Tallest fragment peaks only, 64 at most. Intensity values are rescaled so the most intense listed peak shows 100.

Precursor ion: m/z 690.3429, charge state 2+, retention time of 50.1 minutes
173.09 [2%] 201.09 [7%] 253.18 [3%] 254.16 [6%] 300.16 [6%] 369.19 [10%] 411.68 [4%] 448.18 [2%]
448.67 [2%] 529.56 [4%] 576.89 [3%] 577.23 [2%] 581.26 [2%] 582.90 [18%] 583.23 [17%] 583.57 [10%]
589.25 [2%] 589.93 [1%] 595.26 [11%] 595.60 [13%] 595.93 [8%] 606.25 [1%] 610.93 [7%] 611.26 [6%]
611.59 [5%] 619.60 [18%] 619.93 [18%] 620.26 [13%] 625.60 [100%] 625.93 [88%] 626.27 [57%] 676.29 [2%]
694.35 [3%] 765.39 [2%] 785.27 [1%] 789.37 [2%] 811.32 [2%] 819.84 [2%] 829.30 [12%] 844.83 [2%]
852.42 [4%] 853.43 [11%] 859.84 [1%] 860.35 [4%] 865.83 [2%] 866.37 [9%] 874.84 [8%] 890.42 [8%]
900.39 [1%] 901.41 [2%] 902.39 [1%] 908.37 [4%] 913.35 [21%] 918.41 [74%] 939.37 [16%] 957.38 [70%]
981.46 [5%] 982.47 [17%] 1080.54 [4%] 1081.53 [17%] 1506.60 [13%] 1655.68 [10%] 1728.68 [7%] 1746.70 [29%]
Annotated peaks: 581.26: y4; 694.35: y5 +L; 765.39: y6 +A; 852.42: y7 +S; 981.46: y8 +E; 1080.54: y9 +V; 201.09: b2 +EA; 300.16: b3 +V; 173.09: a2
Sequence: EAVVESALENYR
How sure: probable
Mods: none
Chemical formula: C59H94N16O22
Theoretical neutral mass: 1378.6729 Da
Precursor error: -1.2 ppm
Matched intensity: 4%
Bonds covered: 7 of 11
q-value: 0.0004
Precursor neutral mass: 1378.671 Da

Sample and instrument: The sample analysed here came from Paramecium tetraurelia. The peptides result from digestion with trypsin. What were the spectra measured on? timsTOF Pro 2.